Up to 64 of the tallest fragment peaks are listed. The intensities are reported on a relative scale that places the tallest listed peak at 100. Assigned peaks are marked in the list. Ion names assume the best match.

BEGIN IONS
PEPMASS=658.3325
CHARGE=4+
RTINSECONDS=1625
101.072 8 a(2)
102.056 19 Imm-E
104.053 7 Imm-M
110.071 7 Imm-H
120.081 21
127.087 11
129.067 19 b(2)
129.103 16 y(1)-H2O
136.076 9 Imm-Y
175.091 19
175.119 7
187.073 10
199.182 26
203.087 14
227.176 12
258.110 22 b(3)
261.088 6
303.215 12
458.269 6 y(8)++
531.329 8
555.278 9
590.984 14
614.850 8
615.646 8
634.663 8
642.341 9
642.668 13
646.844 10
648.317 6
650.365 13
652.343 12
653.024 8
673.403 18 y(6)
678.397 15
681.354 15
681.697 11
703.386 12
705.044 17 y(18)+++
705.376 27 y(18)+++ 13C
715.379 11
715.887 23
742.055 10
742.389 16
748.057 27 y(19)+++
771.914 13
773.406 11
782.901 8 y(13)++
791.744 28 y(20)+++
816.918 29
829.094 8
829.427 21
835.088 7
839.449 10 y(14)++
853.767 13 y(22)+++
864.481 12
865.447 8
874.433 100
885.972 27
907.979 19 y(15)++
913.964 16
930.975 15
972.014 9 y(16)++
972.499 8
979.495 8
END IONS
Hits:
1. AGEMEAVQHLEEVYENKGEIRAK (high, 99%)
Mods: none
Elemental formula: C112H180N32O39S
Monoisotopic mass: 2629.2806 Da
Mass error: +7.7 ppm
Protein's organism: Acididesulfobacillus acetoxydans
Neutral mass: 2629.301 Da

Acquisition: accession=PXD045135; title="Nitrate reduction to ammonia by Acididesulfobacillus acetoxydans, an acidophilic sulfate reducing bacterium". The sample derives from Acididesulfobacillus acetoxydans. Recorded for this sample: strain: DSM 29876; material: cells; medium: anoxic basal medium with glycerol and yeast extract; time: mid-exponential phase; treatment: nitrate as electron acceptor (20 mM nitrate). Proteolytic enzyme: trypsin. Note that the data were acquired on Orbitrap Exploris 480 with HCD fragmentation.